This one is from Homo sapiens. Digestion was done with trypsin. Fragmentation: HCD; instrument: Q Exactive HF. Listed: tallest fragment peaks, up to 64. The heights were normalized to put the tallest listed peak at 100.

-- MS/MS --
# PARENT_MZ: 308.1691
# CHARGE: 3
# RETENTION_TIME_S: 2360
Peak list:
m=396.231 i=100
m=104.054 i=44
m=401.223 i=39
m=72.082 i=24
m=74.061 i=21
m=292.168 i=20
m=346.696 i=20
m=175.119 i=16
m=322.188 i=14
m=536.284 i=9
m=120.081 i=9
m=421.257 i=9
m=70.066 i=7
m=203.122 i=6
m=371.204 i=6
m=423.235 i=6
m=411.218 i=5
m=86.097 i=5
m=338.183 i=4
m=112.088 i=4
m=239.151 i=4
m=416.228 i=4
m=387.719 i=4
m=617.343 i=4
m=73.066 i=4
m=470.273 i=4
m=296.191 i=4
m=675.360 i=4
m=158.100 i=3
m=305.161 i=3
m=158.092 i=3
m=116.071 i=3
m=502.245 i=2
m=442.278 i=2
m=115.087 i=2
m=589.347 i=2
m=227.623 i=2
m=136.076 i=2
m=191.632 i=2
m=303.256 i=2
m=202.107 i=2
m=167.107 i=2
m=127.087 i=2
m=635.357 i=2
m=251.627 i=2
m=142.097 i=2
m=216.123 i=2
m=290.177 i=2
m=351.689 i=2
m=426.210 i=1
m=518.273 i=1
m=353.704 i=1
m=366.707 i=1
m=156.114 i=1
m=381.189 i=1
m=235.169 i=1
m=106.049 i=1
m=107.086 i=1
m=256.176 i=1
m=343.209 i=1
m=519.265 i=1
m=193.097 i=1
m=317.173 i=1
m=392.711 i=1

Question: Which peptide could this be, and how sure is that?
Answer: MVRDVFR
Confidence in the match: 0.99
Lower-ranked matches: none found

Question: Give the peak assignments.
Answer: 72.082: V immonium | 104.054: M immonium | 112.088: R-NH3 immonium | 120.081: F immonium | 158.092: y(1)-NH3 | 175.119: y(1) | 203.122: a(2) | 251.627: b(4)++ | 256.176: int VR | 305.161: y(2)-NH3 | 322.188: y(2) | 338.183: y(5)-NH3++ | 346.696: y(5)++ | 371.204: int VRD | 387.719: y(6)-NH3++ | 396.231: y(6)++ | 421.257: y(3) | 470.273: int VRDV | 502.245: b(4) | 518.273: y(4)-H2O | 536.284: y(4) | 675.360: y(5)-NH3

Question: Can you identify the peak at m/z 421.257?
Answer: m/z 421.257 = y(3); the last 3 residues (VFR), charge 1+.

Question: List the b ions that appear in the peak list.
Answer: b4.